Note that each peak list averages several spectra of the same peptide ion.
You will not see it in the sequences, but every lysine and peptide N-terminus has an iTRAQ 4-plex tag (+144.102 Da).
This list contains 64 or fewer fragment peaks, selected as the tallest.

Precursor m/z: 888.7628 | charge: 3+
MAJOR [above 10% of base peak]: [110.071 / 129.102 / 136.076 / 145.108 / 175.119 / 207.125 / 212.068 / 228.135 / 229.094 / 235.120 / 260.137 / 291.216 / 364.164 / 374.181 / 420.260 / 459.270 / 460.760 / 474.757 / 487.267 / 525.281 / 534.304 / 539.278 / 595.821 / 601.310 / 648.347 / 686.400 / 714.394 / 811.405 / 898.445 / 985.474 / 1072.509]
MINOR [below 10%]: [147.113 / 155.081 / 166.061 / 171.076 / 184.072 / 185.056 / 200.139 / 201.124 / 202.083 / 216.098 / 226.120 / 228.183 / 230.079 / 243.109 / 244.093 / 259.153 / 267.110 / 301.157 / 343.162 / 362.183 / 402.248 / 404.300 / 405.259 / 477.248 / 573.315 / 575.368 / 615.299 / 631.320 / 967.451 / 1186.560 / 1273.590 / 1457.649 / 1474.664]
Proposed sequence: DNINIPHEISNSNSSSYNNEK (99%)
Chemical formula: C105[13C]6H174N32[15N]2O42 | Calculated monoisotopic mass: 2663.2667 Da | Backbone bonds with an ion: 18 of 20
What each peak is:
mz,ion
291.216,y1
420.260,y2
534.304,y3
648.347,y4
811.405,y5
898.445,y6
985.474,y7
1072.509,y8
1186.560,y9
1273.590,y10
1474.664,y12
260.137,b1
374.181,b2
487.267,b3
601.310,b4
714.394,b5
474.757,b7^2
539.278,b8^2
595.821,b9^2
402.248,y2-H2O
631.320,y4-NH3
459.270,a3
573.315,a4
686.400,a5
184.072,int. SN-H2O
200.139,int. NI-CO
201.124,int. IS
202.083,int. SN
207.125,int. PH-CO
216.098,int. NE-CO
228.135,int. NI
229.094,int. NN
235.120,int. PH
244.093,int. NE
267.110,int. HE
364.164,int. PHE
477.248,int. IPHE
110.071,imm H
136.076,imm Y
145.108,tag ion

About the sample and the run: Origin (species): Plasmodium falciparum. Fragmented by HCD.